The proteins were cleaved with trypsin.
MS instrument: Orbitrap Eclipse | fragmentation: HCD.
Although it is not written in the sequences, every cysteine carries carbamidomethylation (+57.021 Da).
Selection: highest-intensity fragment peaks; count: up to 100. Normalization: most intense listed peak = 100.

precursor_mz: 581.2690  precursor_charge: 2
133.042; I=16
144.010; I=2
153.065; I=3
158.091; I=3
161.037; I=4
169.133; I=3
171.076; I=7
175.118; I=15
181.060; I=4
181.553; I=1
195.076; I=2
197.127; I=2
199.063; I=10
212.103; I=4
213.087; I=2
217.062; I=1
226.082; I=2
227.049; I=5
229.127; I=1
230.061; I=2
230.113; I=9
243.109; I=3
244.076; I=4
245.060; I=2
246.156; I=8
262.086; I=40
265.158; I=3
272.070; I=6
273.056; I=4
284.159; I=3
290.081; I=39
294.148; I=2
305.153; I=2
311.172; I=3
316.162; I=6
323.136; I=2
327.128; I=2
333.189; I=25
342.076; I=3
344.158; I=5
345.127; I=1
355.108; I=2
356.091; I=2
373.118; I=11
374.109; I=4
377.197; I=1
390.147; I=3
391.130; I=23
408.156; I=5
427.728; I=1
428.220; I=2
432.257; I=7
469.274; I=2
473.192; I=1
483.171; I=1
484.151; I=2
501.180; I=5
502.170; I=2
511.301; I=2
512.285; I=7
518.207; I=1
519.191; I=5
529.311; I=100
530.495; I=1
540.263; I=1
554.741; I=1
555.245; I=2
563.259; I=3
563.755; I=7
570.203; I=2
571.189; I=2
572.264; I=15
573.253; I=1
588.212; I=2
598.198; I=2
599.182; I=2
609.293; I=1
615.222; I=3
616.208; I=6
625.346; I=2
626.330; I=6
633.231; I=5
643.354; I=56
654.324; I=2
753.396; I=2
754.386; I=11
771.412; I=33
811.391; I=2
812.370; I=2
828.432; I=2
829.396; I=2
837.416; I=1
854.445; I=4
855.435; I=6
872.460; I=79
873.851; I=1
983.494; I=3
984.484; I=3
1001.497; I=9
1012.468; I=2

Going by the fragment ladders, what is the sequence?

The precursor is at m/z 581.2690, its charge is 2+, and its neutral mass is 1160.523 Da.

y ladder as read from the C-terminus, with water plus a proton (19.018) as the base:
y1 175.118: +156.100 = R
y2 246.156: +71.038 = A
y3 333.189: +87.033 = S
y4 432.257: +99.068 = V
y5 529.311: +97.054 = P
y6 643.354: +114.043 = N
y7 771.412: +128.058 = Q
y8 872.460: +101.048 = T
y9 1001.497: +129.037 = E
Step from the final y ion to the whole peptide (MH+): 160.03 = C(+57.02)

The b series is read from the N-terminus and starts from a proton (1.007):
b2 290.081: +289.074 = a gap (could be C(+57.02) + E, in either order)
b3 391.130: +101.049 = T
b4 519.191: +128.061 = Q
b5 633.231: +114.040 = N

The matching peptide is CETQNPVSAR; 1160.524 Da is its calculated mass.

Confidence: very strong
Fragment annotation:
* 175.118 = y1 +R
* 246.156 = y2 +A
* 333.189 = y3 +S
* 432.257 = y4 +V
* 529.311 = y5 +P
* 265.158 = y5 2+
* 643.354 = y6 +N
* 771.412 = y7 +Q
* 872.460 = y8 +T
* 1001.497 = y9 +E
* 290.081 = b2 +CE
* 391.130 = b3 +T
* 519.191 = b4 +Q
* 633.231 = b5 +N
* 158.091 = y1-NH3
* 229.127 = y2-NH3
* 316.162 = y3-NH3
* 511.301 = y5-H2O
* 512.285 = y5-NH3
* 625.346 = y6-H2O
* 626.330 = y6-NH3
* 753.396 = y7-H2O
* 754.386 = y7-NH3
* 854.445 = y8-H2O
* 855.435 = y8-NH3
* 427.728 = y8-H2O 2+
* 428.220 = y8-NH3 2+
* 983.494 = y9-H2O
* 984.484 = y9-NH3
* 272.070 = b2-H2O
* 373.118 = b3-H2O
* 501.180 = b4-H2O
* 615.222 = b5-H2O
* 616.208 = b5-NH3
* 133.042 = a1
* 262.086 = a2
* 572.264 = prec-H2O 2+
* 169.133 = internal PV-CO
* 197.127 = internal PV
* 212.103 = internal NP
* 230.113 = internal TQ
* 243.109 = internal QN
* 284.159 = internal PVS
* 311.172 = internal NPV
* 344.158 = internal TQN